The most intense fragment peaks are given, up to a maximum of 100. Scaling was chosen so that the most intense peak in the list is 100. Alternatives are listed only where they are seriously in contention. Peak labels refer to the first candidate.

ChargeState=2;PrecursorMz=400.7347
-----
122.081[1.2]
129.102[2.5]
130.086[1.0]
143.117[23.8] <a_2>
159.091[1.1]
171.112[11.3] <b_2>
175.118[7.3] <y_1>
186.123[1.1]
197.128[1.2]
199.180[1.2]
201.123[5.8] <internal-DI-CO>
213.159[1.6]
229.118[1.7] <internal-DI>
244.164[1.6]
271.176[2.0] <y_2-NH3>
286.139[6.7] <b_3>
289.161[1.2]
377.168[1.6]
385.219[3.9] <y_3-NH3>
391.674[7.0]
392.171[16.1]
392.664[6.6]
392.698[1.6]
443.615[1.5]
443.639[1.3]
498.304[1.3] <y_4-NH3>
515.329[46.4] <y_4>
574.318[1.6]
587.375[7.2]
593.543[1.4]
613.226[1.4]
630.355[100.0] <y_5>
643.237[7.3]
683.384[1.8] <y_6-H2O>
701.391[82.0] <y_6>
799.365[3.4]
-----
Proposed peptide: VADINLR (confidence 60%); alternatively VADILNR (confidence 10%)
Different peptides fit this precursor.
Measured neutral mass: 799.455 Da

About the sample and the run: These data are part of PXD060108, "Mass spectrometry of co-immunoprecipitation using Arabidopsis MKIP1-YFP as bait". organism=Arabidopsis thaliana. Co-immunoprecipitation with anti-YFP beads coupled to shotgun proteomics was used to identify proteins bound to the plastid protein MKIP1 in Arabidopsis lines expressing MKIP1-YFP, with untransformed wild-type (Col-0) plants as controls. Three independent experiments with multiple replicate plants were analysed separately. Experimental condition: strain: Col-0; extract: anti-YFP co-immunoprecipitate. The protein sample was treated with trypsin for digestion. MS used: Q Exactive. Charge deconvolution was applied to those fragments whose charge was readable.